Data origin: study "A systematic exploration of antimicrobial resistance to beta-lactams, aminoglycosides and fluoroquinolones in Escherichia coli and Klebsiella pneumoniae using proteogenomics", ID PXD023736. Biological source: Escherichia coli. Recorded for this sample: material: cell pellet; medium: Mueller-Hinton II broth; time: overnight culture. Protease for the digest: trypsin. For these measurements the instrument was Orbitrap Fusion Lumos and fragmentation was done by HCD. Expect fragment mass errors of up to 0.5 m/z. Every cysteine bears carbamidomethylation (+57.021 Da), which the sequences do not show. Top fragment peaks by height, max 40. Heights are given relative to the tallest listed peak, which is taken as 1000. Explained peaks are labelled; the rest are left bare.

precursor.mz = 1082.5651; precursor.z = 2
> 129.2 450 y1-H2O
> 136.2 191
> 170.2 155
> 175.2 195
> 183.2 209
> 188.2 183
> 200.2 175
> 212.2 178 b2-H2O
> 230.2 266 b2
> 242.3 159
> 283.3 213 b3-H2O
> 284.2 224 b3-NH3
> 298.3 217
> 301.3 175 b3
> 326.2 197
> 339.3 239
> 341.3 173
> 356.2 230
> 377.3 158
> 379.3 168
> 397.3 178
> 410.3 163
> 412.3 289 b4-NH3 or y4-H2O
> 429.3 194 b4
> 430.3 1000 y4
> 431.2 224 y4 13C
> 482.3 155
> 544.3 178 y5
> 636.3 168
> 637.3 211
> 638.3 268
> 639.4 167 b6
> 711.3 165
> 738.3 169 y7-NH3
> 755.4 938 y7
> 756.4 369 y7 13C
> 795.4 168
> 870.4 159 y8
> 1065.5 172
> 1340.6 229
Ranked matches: {"TKAQPISVIQIDDPNNPGEK": "90%"}
Chemical formula: C93H154N26O33
Calculated monoisotopic mass: 2163.1172 Da
Mass error: -0.7 ppm
Intensity explained: 53%
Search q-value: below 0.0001
Order not fixed by the main ion series: T1-K2, P5-I6, S7-D12, P14-N15, P17-K20